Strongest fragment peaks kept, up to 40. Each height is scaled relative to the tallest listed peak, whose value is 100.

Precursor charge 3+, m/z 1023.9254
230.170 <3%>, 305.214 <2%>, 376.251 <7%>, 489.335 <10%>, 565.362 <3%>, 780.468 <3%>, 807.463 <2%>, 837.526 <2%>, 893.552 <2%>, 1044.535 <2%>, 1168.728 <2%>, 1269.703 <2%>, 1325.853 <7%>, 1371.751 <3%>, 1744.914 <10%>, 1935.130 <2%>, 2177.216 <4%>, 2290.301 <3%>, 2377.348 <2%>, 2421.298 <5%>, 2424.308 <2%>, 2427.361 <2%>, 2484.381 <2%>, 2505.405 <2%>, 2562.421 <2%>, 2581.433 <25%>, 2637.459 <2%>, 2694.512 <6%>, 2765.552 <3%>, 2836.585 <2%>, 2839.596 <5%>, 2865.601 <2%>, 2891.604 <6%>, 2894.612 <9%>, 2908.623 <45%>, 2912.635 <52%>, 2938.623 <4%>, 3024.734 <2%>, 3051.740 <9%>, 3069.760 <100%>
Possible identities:
#1 [TMTpro]-ALPGHLK[TMTpro]PFETLLSQNQGGK[TMTpro] + a sodium ion in place of a proton (+21.982 Da) (site open): highly likely, 90%
Source protein: Glutathione S-transferase P (Gstp1, P04906) | Protein's organism: Rattus norvegicus | Measured neutral mass: 3068.754 Da
Fragment assignments:
565.362: y3
807.463: y5
1744.914: y13
2177.216: y14
2290.301: y15
2427.361: y16
2484.381: y17
2581.433: y18
2694.512: y19
376.251: b1
489.335: b2
780.468: b5
893.552: b6
1325.853: b7
1935.130: b12
2377.348: b16
2505.405: b17
2562.421: b18
3069.760: precursor
837.526: internal PGHLK[TMTpro]
305.214: cleaved tag

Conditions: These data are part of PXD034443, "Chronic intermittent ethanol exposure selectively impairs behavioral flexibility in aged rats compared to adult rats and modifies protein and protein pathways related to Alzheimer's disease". Source species: Rattus norvegicus. The proteins had been digested by trypsin. Run on Q Exactive HF.